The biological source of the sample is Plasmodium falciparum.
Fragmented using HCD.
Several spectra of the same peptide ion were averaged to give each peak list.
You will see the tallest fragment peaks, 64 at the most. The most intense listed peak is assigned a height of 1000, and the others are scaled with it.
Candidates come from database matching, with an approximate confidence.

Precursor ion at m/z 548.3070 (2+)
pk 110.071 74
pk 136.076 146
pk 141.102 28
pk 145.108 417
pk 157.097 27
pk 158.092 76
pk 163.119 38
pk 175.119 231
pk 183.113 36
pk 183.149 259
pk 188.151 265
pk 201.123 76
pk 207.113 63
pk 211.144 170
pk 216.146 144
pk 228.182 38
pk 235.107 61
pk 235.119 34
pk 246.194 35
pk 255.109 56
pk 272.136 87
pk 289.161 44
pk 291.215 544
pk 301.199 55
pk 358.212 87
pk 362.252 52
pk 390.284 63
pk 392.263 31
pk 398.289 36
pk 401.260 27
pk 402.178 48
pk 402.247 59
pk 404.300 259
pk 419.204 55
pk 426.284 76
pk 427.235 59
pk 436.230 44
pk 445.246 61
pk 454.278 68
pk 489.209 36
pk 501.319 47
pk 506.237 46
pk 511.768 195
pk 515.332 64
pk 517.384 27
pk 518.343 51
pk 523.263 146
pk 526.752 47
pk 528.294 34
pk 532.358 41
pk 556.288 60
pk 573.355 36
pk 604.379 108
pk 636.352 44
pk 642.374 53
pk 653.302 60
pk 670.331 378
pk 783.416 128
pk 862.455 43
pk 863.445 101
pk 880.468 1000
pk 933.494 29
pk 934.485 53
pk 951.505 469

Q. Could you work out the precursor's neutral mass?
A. 1094.599 Da, the result of (m/z minus 1.00728) times 2.

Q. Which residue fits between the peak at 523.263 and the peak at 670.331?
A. Here the gap is 147.068, a match for phenylalanine (F) with its residue mass of 147.068.

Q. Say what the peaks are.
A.
175.119 → y1
289.161 → y2
436.230 → y3
523.263 → y4
670.331 → y5
783.416 → y6
880.468 → y7
216.146 → b1
426.284 → b3
573.355 → b4
158.092 → y1-NH3
272.136 → y2-NH3
419.204 → y3-NH3
506.237 → y4-NH3
653.302 → y5-NH3
862.455 → y7-H2O
863.445 → y7-NH3
642.374 → b5-H2O
188.151 → a1
398.289 → a3
183.149 → int PI-CO
207.113 → int FS-CO
211.144 → int PI
235.107 → int FS
358.212 → int PIF
445.246 → int PIFS
145.108 → whole tag

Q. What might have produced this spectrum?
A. (itraq4)-APIFSFNR - 99%

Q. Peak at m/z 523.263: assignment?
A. At m/z 523.263 the ion is y4, which denotes the last 4 residues (SFNR), charge 1+.

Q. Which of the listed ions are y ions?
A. y1, y2, y3, y4, y5, y6 and y7.

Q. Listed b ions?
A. b1, b3 and b4.